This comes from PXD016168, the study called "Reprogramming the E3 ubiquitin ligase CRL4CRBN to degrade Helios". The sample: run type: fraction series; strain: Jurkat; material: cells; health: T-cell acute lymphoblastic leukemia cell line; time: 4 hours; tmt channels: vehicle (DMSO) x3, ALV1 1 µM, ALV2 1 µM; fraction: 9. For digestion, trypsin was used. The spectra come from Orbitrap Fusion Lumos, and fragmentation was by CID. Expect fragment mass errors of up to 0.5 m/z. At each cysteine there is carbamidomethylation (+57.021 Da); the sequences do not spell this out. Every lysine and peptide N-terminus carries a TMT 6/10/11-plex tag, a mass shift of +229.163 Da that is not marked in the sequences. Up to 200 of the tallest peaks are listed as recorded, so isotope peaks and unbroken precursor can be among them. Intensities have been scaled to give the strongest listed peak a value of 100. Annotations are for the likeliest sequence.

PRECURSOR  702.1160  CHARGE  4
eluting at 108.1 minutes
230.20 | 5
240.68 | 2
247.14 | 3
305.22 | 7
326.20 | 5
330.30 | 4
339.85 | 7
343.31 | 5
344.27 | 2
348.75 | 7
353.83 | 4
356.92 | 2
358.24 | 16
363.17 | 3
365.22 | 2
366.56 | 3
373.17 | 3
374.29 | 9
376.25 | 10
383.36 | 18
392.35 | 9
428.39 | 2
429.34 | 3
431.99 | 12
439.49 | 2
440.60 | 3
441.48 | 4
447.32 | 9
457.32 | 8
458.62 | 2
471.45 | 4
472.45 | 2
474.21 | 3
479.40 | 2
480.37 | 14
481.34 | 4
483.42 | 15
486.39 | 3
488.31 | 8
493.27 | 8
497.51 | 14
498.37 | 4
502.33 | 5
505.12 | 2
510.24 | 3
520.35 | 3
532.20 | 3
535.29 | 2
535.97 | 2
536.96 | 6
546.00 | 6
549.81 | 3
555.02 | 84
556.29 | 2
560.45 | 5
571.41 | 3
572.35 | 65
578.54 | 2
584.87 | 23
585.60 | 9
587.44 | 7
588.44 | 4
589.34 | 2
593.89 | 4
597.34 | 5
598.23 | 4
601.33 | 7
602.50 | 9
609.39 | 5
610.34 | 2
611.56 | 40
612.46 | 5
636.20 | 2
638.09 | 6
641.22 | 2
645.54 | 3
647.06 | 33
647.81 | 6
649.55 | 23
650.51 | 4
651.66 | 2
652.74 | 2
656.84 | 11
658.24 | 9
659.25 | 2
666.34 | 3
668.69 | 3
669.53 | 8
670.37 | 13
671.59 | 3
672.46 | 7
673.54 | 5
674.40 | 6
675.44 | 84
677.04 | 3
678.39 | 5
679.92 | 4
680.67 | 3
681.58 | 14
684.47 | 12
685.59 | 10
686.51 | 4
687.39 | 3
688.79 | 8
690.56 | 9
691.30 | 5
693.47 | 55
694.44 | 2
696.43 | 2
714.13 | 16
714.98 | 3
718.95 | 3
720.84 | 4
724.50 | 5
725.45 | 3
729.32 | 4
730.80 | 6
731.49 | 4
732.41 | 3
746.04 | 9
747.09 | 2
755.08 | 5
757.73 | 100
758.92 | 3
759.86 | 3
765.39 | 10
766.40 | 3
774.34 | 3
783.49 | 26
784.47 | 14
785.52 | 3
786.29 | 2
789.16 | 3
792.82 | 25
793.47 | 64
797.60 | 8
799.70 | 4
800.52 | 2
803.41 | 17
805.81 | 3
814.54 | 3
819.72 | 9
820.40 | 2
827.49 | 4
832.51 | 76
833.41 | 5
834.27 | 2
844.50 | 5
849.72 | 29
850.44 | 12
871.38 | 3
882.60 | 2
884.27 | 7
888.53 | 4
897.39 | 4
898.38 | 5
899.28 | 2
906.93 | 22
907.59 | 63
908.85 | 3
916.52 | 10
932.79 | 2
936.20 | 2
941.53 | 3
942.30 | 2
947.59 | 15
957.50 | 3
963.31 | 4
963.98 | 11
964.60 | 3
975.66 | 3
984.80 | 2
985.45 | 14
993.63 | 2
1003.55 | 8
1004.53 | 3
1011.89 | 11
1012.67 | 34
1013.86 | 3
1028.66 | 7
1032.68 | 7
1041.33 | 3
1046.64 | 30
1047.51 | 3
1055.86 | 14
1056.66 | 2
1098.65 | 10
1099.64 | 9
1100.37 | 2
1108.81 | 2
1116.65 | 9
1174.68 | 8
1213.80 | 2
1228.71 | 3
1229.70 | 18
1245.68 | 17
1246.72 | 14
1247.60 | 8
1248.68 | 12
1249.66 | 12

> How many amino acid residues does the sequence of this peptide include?
It has 22 residues.

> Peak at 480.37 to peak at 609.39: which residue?
The two peaks differ by 129.02; this matches glutamate (E), residue mass 129.04.

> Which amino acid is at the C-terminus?
Arginine, symbol R.

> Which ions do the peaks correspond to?
y(9)(2+) at 584.87; y(10)(2+) +E at 649.55; y(11)(2+) +E at 714.13; y(12)(2+) +S at 757.73; y(13)(2+) +A at 792.82; y(14)(2+) +L at 849.72; y(15)(2+) +D at 906.93; y(16)(2+) +L at 963.98; y(17)(2+) +P at 1011.89; y(17)(3+) at 675.44; y(18)(2+) +S at 1055.86; b(1) +I at 343.31; b(2) +H at 480.37; b(3) +E at 609.39; b(4) +S at 696.43; b(5) +S at 783.49; b(5)(2+) at 392.35; b(7) +PL at 993.63; b(7)(2+) at 497.51; b(8)(2+) +D at 555.02; b(9)(2+) +L at 611.56; b(10)(2+) +A at 647.06; b(11)(2+) +S at 690.56; b(13)(2+) +EE at 819.72; b(19)(3+) at 797.60; b(5)-H2O at 765.39; b(11)-H2O(2+) at 681.58; b(12)-H2O(2+) at 746.04; b(2) M+1 at 481.34; b(3) M+1 at 610.34; b(5)-H2O M+1 at 766.40; b(5) M+1 at 784.47

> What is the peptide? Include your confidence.
IHESSPLDLASEEPERLPCLQR, probability 99%

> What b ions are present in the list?
b1, b2, b3, b4, b5, b7, b8, b9, b10, b11, b13 and b19.

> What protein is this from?
Ankyrin repeat and SOCS box protein 6 (ASB6, Q9NWX5), residues 135 to 156.